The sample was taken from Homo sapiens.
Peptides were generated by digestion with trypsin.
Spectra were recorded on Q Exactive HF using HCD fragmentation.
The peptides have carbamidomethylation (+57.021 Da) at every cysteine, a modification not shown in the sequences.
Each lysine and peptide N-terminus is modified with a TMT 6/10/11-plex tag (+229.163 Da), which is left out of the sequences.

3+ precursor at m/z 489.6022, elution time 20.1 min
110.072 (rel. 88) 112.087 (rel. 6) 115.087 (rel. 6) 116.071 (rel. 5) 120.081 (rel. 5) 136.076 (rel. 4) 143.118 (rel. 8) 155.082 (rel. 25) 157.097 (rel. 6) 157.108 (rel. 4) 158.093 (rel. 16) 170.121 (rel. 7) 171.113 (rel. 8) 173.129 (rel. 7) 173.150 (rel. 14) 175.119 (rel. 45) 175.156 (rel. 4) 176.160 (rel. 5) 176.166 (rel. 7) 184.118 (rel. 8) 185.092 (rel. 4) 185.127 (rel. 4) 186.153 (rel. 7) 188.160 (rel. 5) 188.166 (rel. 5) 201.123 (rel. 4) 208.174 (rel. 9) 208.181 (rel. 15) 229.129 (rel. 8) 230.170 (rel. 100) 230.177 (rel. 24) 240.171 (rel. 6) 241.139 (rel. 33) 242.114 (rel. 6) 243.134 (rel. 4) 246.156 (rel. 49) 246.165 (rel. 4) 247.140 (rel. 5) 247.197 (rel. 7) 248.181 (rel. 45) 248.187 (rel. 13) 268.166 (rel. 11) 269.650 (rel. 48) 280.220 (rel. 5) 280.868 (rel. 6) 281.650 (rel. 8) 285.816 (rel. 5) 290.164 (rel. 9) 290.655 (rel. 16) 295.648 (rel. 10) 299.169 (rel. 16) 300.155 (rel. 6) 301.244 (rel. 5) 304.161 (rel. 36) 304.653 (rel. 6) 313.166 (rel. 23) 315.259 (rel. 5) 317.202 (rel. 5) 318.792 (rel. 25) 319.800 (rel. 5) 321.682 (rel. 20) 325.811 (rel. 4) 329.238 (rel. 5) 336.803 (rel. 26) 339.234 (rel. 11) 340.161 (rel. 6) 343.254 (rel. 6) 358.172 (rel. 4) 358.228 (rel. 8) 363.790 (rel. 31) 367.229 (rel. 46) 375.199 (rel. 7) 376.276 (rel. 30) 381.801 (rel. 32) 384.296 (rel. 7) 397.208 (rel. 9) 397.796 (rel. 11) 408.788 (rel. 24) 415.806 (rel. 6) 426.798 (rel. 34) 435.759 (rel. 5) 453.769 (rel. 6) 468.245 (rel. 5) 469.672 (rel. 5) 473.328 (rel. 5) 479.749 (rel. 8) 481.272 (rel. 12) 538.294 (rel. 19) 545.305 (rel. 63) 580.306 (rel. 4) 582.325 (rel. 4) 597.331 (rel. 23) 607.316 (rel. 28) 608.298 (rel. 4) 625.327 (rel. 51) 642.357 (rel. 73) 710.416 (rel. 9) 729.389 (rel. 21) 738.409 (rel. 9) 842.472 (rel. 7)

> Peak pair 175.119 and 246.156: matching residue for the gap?
The observed gap, 71.037, agrees with the residue mass of alanine (A), 71.037.

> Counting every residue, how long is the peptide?
Peptide length = 12 residues.

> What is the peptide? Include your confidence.
HNGSLSPGLEAR, 0.99

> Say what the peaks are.
230.170 -> tag ion | 110.072 -> immonium H | 642.357 -> y_6 | 545.305 -> y_5 | 625.327 -> b_4 | 246.156 -> y_2 | 269.650 -> b_3^2 | 367.229 -> b_1 | 175.119 -> y_1 | 304.161 -> b_4-H2O^2 | 241.139 -> b_2^2 | 607.316 -> b_4-H2O | 155.082 -> internal-PG | 597.331 -> a_4 | 313.166 -> b_4^2 | 729.389 -> y_7 | 321.682 -> y_6^2 | 538.294 -> b_3 | 158.093 -> y_1-NH3 | 481.272 -> b_2 | 268.166 -> internal-PGL | 339.234 -> a_1 | 397.208 -> internal-PGLE | 738.409 -> b_5 | 710.416 -> a_5 | 143.118 -> internal-GL-CO | 184.118 -> b_1^2 | 171.113 -> internal-GL | 229.129 -> y_2-NH3 | 173.129 -> internal-SL-CO | 375.199 -> y_3 | 842.472 -> y_8 | 304.653 -> b_4-NH3^2 | 112.087 -> immonium R-NH3 | 300.155 -> internal-GLE | 242.114 -> internal-SPG | 157.097 -> internal-SP-CO | 468.245 -> internal-PGLEA | 358.172 -> y_3-NH3 | 157.108 -> y_1-H2O | 201.123 -> internal-SL | 185.092 -> internal-SP | 243.134 -> internal-LE | 608.298 -> b_4-NH3

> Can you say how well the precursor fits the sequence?
Against the calculated m/z of 489.6020, the error is +0.5 ppm.

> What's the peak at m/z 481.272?
mz=481.272; ion=b_2; description=the first 2 residues (HN), charge 1+

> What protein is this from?
182 kDa tankyrase-1-binding protein (TNKS1BP1, Q9C0C2), residues 1380 to 1391.

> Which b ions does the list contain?
b1, b2, b3, b4 and b5.